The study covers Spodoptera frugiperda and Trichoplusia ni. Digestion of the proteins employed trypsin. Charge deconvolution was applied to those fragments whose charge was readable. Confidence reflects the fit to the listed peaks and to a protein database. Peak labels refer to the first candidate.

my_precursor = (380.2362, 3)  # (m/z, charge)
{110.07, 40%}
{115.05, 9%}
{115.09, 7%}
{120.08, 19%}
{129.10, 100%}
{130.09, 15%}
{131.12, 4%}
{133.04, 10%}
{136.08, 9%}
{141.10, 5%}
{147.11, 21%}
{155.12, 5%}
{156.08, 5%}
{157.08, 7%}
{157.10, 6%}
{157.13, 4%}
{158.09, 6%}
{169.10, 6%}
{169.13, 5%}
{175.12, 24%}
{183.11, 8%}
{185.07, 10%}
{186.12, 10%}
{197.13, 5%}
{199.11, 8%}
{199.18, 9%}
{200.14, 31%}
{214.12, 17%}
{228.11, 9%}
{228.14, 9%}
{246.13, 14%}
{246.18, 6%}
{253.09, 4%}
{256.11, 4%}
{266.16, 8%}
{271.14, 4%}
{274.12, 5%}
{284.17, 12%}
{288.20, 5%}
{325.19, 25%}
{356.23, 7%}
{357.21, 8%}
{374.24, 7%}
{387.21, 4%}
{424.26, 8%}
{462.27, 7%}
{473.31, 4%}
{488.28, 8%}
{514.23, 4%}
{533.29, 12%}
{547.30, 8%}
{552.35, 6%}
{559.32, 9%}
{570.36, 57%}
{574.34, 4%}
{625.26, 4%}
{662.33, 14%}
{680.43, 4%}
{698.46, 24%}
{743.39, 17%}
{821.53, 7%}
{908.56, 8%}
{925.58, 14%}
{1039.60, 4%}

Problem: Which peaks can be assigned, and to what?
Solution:
ion	m/z
y1+	147.11
y2+	246.18
y3+	374.24
y4+	473.31
y5+	570.36
y6+	698.46
y8+	925.58
b2+	115.05
b3+	214.12
y1-H2O+	129.10
y1-NH3+	130.09
y3-H2O+	356.23
y3-NH3+	357.21
y8-NH3+	908.56
b7-NH3++	325.19
b10-NH3++	488.28
a3+	186.12
int. GVN	271.14
int. PVQV	424.26

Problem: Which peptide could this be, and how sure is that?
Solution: GGVNIKPVQVK
Confidence in the match: almost certain

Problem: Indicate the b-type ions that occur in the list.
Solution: b2 and b3.

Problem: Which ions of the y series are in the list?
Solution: y1, y2, y3, y4, y5, y6 and y8.

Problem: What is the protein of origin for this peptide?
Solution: DNA topoisomerase 2 (LOC118272495, A0A2H1VFE3, Spodoptera frugiperda), residues 355 to 365 (not unique: other genes encoding it, 1).

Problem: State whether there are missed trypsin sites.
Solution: No missed cleavages.